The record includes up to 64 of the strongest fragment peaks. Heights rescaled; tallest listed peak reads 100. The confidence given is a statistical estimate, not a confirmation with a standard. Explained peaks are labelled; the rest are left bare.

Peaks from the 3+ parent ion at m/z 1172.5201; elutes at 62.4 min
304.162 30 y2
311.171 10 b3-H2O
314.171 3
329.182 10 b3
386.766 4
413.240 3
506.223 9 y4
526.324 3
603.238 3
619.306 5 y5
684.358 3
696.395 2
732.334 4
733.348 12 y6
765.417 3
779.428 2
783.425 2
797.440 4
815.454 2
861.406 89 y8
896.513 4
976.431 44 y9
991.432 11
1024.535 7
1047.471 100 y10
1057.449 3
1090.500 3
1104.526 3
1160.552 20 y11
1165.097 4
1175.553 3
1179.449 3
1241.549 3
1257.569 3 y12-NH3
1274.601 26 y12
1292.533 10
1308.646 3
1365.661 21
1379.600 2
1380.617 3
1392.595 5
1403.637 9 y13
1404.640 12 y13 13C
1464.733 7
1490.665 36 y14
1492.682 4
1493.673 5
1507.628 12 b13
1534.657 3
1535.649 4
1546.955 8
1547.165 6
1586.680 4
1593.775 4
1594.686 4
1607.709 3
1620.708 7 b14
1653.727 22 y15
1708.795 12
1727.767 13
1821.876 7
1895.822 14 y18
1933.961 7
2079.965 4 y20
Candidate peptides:
  NTLFDENASC(+57.02)HFAIGNAYSENIADGANLSDER (confidence 99%)
Modifications: carbamidomethylation on C10; Elemental formula: C147H219N43O56S; Backbone bonds with an ion: 16 of 31; Precursor neutral mass: 3514.538 Da; Order not shown by the fragments: N1-L3, F4-F12, G15-A17, G25-A26, S29-D30, E31-R32

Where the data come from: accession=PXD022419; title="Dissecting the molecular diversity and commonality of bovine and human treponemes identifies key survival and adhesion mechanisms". Digest: trypsin. For these measurements the instrument was Q Exactive.